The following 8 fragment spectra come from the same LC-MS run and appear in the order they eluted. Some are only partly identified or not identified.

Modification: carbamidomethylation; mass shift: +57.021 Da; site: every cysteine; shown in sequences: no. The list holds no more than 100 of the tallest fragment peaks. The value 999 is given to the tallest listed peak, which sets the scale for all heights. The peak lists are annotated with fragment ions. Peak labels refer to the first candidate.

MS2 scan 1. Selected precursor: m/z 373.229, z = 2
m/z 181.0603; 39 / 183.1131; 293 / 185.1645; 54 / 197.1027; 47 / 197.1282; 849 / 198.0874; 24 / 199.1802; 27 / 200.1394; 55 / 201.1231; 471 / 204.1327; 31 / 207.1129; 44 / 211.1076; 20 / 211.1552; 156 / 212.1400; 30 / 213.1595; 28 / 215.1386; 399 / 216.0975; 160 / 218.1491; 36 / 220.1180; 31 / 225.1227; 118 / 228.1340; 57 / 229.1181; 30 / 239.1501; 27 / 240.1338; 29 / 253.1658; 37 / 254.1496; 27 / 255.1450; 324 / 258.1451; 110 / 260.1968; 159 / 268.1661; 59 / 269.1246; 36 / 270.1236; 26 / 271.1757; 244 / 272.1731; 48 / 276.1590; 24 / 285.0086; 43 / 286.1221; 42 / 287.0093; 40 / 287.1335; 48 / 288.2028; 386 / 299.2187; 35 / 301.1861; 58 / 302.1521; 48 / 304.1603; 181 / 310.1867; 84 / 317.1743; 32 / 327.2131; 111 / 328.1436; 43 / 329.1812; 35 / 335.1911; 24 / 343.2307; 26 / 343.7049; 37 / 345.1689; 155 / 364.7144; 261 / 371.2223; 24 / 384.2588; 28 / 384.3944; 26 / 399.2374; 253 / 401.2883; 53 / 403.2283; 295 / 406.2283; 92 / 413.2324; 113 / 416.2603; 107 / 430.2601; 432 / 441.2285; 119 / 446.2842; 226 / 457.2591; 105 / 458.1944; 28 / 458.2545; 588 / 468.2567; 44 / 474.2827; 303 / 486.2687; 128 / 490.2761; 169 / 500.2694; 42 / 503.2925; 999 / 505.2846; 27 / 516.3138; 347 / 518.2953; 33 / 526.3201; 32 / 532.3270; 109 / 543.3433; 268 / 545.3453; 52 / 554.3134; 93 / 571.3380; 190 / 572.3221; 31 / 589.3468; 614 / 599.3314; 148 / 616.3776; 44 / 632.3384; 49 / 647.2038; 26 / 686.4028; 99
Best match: unknown
Observed mass: 744.443 Da

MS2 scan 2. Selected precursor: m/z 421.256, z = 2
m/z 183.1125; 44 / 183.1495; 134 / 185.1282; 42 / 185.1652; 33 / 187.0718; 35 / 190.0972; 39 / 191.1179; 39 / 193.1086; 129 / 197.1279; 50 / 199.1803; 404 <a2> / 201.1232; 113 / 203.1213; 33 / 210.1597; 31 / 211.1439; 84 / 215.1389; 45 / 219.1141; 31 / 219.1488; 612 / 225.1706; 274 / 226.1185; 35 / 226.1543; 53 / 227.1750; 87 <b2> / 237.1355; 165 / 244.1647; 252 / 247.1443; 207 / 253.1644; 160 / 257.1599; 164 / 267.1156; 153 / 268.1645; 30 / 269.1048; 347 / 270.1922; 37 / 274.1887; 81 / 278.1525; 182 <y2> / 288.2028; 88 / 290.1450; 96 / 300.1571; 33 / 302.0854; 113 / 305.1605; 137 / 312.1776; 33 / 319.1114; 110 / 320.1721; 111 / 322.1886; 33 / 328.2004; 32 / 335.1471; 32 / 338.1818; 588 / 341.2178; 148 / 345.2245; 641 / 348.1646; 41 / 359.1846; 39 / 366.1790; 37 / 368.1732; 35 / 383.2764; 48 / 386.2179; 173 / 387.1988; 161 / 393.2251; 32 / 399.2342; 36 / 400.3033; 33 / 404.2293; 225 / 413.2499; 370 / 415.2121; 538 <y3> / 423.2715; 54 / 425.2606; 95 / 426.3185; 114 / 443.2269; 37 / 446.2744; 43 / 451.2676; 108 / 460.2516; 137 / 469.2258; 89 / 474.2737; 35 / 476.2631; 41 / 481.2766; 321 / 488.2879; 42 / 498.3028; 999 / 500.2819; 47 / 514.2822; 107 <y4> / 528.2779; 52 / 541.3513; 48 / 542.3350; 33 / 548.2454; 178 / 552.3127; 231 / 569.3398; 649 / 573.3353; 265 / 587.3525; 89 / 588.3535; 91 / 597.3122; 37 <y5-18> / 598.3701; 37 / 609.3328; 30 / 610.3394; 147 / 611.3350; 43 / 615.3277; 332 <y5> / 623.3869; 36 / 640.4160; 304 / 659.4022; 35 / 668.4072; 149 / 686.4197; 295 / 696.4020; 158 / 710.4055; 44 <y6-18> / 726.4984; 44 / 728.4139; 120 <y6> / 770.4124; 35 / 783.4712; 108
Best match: ILTVHMK, fair
Observed mass: 840.497 Da

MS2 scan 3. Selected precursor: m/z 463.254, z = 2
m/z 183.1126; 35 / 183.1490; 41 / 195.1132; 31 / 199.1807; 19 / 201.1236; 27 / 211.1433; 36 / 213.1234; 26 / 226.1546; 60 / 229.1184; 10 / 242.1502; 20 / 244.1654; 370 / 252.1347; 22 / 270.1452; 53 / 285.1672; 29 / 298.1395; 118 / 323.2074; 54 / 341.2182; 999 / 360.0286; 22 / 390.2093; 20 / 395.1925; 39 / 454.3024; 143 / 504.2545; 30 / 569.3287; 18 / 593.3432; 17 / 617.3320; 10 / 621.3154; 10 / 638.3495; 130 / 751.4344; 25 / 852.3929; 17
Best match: no confident match
Observed mass: 924.493 Da

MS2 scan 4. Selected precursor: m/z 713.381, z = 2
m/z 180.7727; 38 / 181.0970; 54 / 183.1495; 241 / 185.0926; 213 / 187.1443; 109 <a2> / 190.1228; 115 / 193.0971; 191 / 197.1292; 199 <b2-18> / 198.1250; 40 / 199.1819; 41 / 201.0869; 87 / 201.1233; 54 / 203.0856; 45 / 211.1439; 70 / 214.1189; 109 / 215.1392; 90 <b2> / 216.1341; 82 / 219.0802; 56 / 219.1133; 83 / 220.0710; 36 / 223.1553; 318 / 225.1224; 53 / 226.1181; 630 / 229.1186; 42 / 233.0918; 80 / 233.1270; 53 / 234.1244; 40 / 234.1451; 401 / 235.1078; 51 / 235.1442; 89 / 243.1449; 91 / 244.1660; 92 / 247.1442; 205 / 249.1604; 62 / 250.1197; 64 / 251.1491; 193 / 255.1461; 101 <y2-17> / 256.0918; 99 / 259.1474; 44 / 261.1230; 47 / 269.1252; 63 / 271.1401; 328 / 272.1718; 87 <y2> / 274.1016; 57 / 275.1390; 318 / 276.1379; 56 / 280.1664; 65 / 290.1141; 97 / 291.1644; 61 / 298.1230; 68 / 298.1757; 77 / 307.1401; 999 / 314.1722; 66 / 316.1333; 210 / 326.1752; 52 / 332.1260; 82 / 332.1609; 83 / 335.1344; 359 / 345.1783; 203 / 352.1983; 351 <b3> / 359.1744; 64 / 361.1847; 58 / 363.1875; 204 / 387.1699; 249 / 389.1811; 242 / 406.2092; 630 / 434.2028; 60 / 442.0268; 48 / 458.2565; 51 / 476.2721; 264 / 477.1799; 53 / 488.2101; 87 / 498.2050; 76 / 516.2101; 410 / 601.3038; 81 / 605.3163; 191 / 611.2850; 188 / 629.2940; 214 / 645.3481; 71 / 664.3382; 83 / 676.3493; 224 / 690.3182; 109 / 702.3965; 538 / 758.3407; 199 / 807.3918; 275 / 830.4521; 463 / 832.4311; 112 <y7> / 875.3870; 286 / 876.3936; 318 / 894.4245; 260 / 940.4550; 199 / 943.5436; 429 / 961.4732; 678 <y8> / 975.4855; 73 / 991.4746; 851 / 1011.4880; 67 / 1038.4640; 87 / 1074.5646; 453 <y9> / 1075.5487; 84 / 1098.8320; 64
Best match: TLHIETITNMPR, fair
Observed mass: 1424.747 Da
Apparently also in the isolation window: VGGGYPSMAELESK (2+, m/z 712.84): b3 214.1189, y2 234.1451, b4 271.1401, y3 363.1875, b5 434.2028, y4 476.2721, y5 605.3163, y6 676.3493, y7 807.3918, y8 894.4245, y9 991.4746

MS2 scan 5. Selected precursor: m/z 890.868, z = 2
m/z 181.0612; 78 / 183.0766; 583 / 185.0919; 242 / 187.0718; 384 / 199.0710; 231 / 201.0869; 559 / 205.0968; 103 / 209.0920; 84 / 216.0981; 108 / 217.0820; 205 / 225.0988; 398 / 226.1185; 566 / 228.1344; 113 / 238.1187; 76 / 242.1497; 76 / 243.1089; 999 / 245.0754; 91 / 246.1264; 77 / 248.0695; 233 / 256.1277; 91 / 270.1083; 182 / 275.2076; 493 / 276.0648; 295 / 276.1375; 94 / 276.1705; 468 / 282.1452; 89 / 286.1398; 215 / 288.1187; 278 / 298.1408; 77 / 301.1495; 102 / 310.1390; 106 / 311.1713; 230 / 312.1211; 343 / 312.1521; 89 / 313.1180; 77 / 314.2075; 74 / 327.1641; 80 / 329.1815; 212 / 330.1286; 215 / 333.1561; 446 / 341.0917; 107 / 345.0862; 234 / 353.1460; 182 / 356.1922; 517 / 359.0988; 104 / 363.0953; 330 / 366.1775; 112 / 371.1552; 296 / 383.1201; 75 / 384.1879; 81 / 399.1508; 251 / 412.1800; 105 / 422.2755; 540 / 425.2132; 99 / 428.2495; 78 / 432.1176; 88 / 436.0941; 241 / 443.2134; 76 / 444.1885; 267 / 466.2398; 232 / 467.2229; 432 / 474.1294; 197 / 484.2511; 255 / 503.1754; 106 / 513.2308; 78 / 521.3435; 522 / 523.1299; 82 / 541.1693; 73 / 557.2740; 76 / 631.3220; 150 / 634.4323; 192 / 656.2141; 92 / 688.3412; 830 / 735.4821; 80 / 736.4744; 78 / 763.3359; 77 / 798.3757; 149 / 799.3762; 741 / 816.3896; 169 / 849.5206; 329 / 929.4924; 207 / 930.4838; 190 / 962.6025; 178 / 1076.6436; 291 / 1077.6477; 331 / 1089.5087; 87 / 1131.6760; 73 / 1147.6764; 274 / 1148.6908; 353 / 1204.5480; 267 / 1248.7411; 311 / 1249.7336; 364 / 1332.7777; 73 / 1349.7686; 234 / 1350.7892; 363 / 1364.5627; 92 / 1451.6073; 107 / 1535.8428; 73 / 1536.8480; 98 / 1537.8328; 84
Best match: not identified
Observed mass: 1779.721 Da
Some peaks fit a peptide that may have been co-isolated: GSVGETTANLNTIVFKK (2+, m/z 889.99): y2 275.2076, b4 301.1495, y3 422.2755, y4 521.3435, y5 634.4323, y7 849.5206, y8 962.6025, y9 1076.6436, y10 1147.6764, y14 1535.8428

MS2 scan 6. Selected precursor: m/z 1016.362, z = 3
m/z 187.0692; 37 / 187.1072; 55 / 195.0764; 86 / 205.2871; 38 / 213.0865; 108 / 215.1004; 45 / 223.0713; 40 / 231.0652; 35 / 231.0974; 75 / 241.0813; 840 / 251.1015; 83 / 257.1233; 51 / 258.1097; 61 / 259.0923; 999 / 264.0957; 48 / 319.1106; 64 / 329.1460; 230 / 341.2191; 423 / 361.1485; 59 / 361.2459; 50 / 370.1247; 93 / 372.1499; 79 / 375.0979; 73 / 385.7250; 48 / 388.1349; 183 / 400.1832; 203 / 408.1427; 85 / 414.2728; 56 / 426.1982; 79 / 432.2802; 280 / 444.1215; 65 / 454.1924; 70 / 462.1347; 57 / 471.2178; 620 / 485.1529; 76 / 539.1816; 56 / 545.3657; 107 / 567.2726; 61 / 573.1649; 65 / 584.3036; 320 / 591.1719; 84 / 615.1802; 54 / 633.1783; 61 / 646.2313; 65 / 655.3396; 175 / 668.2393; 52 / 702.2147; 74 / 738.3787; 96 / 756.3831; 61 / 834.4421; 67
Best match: not identified
Observed mass: 3046.064 Da

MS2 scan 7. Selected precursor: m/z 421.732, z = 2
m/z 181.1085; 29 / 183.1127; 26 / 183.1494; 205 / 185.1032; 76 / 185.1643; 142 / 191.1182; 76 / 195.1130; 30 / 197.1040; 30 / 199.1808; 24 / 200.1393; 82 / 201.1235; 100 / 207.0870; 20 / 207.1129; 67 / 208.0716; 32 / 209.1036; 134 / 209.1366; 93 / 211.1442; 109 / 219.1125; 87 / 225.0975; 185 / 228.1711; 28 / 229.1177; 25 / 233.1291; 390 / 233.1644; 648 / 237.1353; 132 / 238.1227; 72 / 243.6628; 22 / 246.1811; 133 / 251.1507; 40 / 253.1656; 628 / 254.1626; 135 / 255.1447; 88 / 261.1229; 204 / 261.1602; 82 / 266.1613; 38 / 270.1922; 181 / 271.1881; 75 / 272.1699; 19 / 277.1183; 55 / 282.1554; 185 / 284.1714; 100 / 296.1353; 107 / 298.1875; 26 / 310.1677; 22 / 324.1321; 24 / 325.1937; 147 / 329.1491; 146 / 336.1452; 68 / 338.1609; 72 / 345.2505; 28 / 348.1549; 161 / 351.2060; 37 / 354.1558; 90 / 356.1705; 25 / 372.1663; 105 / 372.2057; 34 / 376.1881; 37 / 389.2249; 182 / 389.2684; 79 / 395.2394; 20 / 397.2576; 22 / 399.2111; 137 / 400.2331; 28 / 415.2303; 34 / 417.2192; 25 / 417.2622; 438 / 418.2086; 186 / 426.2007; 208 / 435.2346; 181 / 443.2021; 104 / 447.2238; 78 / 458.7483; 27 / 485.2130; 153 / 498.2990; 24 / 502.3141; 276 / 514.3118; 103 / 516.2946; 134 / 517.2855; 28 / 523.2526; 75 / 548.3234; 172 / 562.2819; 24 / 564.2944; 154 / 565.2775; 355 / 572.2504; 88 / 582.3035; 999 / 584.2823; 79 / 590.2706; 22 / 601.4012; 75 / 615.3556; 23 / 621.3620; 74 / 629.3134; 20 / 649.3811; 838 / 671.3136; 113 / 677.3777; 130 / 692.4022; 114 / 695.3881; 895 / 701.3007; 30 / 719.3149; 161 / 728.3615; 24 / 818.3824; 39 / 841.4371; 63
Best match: none found
Observed mass: 841.449 Da

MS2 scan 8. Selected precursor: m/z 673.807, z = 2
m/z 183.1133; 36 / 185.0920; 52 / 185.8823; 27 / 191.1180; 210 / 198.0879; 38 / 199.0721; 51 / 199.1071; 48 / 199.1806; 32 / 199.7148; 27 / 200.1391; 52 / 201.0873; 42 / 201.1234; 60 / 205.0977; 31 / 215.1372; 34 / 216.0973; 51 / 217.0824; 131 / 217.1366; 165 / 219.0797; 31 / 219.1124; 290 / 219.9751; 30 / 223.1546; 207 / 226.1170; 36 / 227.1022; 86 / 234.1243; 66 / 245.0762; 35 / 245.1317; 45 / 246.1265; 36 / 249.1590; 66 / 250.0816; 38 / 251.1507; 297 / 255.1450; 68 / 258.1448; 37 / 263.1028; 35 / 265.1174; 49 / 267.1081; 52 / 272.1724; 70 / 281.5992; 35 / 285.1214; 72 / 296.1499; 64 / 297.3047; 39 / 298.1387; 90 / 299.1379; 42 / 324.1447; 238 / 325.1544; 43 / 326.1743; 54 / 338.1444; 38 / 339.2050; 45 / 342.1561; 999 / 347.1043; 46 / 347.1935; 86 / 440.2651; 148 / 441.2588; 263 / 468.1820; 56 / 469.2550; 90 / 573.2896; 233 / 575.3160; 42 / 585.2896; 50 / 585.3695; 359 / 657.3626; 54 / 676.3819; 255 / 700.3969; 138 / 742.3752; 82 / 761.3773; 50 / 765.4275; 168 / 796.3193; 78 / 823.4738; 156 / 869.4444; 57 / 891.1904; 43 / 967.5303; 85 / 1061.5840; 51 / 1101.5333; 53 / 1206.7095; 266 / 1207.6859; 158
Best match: unknown
Observed mass: 1345.599 Da

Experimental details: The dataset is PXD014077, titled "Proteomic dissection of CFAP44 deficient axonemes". Sample from Leishmania mexicana MHOM/GT/2001/U1103. For digestion, trypsin was used. Which instrument and fragmentation? Q Exactive and HCD.